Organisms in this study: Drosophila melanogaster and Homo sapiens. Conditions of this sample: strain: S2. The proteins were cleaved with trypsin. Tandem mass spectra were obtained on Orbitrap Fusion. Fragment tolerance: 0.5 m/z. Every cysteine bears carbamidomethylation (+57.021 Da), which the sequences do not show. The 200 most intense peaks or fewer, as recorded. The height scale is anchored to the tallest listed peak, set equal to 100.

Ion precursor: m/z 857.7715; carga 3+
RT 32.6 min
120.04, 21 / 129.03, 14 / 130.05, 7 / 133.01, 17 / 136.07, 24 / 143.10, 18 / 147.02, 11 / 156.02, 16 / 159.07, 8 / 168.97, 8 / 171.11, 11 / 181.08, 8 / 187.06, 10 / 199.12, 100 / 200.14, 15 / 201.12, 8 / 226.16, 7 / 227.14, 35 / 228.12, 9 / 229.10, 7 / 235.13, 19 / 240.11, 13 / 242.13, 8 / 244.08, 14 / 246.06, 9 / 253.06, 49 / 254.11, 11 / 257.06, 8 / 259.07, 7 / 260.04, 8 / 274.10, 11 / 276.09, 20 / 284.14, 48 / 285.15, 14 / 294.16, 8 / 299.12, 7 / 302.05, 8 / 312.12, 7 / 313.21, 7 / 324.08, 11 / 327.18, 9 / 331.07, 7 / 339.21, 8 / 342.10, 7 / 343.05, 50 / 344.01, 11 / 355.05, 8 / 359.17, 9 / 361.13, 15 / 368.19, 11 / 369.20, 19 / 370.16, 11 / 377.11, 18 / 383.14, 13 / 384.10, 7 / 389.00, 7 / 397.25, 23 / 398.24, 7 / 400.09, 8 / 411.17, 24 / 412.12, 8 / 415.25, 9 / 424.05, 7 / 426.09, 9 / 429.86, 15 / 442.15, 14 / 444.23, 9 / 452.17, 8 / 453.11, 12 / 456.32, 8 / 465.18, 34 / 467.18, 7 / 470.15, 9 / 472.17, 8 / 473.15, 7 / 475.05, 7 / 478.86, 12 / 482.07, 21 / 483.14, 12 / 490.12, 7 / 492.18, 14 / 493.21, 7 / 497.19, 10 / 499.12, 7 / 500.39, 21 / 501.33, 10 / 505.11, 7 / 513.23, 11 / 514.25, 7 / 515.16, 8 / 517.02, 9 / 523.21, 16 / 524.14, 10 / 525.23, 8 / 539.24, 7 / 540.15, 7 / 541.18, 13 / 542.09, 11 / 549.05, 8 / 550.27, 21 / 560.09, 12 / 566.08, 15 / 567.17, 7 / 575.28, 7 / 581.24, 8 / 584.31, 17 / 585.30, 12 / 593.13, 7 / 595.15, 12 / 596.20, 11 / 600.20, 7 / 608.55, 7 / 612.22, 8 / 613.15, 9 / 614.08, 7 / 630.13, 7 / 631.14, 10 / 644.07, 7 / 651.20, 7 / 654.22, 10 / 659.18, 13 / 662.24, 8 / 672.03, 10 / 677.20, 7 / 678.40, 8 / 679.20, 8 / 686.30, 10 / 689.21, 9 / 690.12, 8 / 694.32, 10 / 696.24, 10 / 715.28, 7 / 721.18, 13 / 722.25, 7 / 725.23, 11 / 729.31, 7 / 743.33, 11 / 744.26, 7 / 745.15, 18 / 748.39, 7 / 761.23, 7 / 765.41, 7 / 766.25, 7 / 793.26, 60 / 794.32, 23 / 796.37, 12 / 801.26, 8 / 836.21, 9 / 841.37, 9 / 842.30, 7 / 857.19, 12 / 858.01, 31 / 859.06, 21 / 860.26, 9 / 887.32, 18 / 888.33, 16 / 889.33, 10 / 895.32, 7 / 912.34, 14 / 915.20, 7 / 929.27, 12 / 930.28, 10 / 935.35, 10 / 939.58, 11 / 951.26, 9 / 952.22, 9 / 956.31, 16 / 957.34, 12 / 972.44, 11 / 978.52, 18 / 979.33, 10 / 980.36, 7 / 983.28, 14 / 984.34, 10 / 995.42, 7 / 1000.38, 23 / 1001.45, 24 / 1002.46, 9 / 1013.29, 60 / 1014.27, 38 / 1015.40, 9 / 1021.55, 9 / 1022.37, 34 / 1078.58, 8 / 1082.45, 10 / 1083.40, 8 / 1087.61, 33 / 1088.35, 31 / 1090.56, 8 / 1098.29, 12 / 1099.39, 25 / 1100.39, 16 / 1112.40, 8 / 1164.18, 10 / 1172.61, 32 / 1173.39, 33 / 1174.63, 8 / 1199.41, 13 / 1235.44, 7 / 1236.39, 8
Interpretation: FQQGVANLAAVCLSVGYPTIASAPH 0.99
Modified residues: only the fixed ones
Formula: C115H179N31O34S
Monoisotopic mass: 2570.2951 Da
Precursor mass error: -1.0 ppm
Share of listed intensity explained: 21%
Bond coverage: 19 of 24
Source protein: Large ribosomal subunit protein uL10 (RpLP0, P19889)
Termini: one end was not made by the enzyme
Residues the ladder does not order: F1-Q2, Q3-V5, L8-A9, C12-L13
Peak annotations: 136.07 (immonium Y) | 156.02 (y1) | 253.06 (y2) | 276.09 (b2) | 324.08 (y3) | 411.17 (y4) | 412.12 (y4 isotope) | 482.07 (y5) | 560.09 (b5) | 595.15 (y6) | 600.20 (y12 2+) | 631.14 (b6) | 696.24 (y7) | 745.15 (b7) | 793.26 (y8) | 794.32 (y8 isotope) | 929.27 (b9) | 956.31 (y9) | 957.34 (y9 isotope) | 1000.38 (b10) | 1013.29 (y10) | 1014.27 (y10 isotope) | 1099.39 (b11) | 1100.39 (b11 isotope) | 1112.40 (y11) | 1199.41 (y12)